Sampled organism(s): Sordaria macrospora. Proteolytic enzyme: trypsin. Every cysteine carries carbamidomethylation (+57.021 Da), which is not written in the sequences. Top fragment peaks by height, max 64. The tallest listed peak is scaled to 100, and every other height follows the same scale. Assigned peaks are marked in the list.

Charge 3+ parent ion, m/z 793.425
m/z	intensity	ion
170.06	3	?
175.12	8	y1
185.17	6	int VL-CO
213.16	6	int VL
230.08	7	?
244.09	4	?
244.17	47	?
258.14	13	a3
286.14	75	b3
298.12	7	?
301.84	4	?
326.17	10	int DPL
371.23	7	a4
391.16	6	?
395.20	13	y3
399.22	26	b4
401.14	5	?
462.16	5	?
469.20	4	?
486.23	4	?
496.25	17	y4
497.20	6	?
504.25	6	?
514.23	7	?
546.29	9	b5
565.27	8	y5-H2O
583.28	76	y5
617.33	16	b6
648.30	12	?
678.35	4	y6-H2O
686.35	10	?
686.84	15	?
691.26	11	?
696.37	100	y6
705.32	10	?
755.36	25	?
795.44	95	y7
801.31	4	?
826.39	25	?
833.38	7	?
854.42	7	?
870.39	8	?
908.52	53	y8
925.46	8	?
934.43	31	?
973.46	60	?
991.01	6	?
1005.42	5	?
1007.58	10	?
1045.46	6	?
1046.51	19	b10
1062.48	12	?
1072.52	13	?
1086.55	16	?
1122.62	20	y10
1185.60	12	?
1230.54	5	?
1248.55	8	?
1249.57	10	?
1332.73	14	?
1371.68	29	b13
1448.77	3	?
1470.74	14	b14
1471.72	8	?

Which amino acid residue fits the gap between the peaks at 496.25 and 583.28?
That is a gap of 87.03, so it matches serine (S) (residue mass 87.03).

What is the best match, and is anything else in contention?
DGLIFAGKEDPLDVLVLSTGYR - 0.99

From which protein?
FAD/NAD(P)-binding domain-containing protein (SMACR_03918, A0A8S9A0K5), residues 474 to 495.

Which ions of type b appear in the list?
b3, b4, b5, b6, b10, b13 and b14.